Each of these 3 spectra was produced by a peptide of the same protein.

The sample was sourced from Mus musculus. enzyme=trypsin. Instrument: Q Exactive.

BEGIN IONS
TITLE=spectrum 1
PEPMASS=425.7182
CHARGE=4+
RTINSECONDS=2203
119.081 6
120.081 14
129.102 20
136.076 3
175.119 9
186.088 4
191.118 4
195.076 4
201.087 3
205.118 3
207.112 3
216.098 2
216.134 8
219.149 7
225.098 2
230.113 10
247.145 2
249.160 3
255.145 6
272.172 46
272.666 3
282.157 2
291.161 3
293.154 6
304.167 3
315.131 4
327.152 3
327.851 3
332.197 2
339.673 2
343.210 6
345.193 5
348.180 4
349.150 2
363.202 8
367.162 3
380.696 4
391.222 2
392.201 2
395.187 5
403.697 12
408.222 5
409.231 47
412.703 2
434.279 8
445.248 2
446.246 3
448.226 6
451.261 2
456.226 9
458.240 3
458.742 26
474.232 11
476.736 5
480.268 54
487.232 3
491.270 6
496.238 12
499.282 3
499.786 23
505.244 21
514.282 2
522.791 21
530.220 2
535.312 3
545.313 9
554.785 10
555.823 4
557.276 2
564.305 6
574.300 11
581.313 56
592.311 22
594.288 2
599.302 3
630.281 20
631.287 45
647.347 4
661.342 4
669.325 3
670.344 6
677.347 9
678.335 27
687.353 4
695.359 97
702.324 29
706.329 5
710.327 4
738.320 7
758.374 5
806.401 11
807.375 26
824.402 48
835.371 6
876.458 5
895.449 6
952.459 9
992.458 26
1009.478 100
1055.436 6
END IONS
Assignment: TQSKFVGGAENTAHPR
Conf.: 0.99
Fragment matches: y10 at 1009.478; y6 at 695.359; y5 at 581.313; y4 at 480.268; y7 at 824.402; y3 at 409.231; y2 at 272.172; y6-17 at 678.335; y10-17 at 992.458; y7-17 at 807.375; b5 at 592.311; y10^2 at 505.244; F immonium at 120.081; y7-18^2 at 403.697; y10-18^2 at 496.238; b5-18 at 574.300; y7-18 at 806.401; y11^2 at 554.785; b2 at 230.113; y9 at 952.459; y1 at 175.119; y6-18 at 677.347; int SK at 216.134; int SKF at 363.202; int FV-28 at 219.149; y8 at 895.449; y8^2 at 448.226; y2-17 at 255.145; y9^2 at 476.736; b14-17^2 at 706.329; int SKF-18 at 345.193; b9 at 876.458; y6^2 at 348.180; int GGA at 186.088; int AEN at 315.131; y3^2 at 205.118; y5^2 at 291.161; int AE at 201.087; int FVG at 304.167; y7^2 at 412.703; y3-17 at 392.201; int QS at 216.098; int FV at 247.145; y3-18 at 391.222; y5-18^2 at 282.157; y6-17^2 at 339.673

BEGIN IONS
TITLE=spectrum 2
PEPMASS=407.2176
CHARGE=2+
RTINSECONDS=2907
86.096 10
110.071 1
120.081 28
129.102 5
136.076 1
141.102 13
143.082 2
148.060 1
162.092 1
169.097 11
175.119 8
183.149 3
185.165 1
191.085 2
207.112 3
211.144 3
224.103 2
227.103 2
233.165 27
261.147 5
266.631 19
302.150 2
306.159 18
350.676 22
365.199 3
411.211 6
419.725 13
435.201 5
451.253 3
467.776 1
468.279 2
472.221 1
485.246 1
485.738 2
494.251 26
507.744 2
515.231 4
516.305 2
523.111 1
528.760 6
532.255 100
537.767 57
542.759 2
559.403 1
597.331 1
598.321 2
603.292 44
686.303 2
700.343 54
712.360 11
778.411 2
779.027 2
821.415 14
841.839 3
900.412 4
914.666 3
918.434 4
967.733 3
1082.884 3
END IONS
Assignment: IPAPEMR
Conf.: 0.99
Fragment matches: y4 at 532.255; y6 at 700.343; y5 at 603.292; y6^2 at 350.676; y4^2 at 266.631; y2 at 306.159; int PA-28 at 141.102; int PA at 169.097; L/I immonium at 86.096; y1 at 175.119; y3 at 435.201; y4-17 at 515.231; b2 at 211.144; a2 at 183.149; int PE at 227.103; y5^2 at 302.150

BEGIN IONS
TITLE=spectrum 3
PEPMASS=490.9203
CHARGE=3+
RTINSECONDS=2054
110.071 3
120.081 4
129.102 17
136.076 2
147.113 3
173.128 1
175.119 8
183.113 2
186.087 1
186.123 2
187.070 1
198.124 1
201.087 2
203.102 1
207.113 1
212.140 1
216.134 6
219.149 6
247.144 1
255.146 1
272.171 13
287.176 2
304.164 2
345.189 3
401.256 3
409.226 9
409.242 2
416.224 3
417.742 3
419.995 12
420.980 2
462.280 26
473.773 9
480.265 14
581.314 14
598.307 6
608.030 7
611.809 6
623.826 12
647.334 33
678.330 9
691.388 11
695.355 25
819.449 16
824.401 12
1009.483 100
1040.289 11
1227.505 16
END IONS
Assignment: SKFVGGAENTAHPR
Conf.: 0.98
Fragment matches: y10 at 1009.483; y6 at 695.355; y4 at 480.265; y5 at 581.314; y2 at 272.171; y7 at 824.401; y3 at 409.226; y6-17 at 678.330; y1 at 175.119; int FV-28 at 219.149; b2 at 216.134; F immonium at 120.081; H immonium at 110.071; b3-18 at 345.189; int AE at 201.087; int FVG at 304.164; y2-17 at 255.146; int FV at 247.144; int GGA at 186.087; b2-18 at 198.124

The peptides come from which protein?
Insulin-like growth factor-binding protein 5 (Igfbp5, Q07079).

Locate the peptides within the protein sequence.
TQSKFVGGAENTAHPR (160-175), SKFVGGAENTAHPR (162-175), IPAPEMR (177-183).

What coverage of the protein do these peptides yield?
They cover 23 of 271 residues (8%).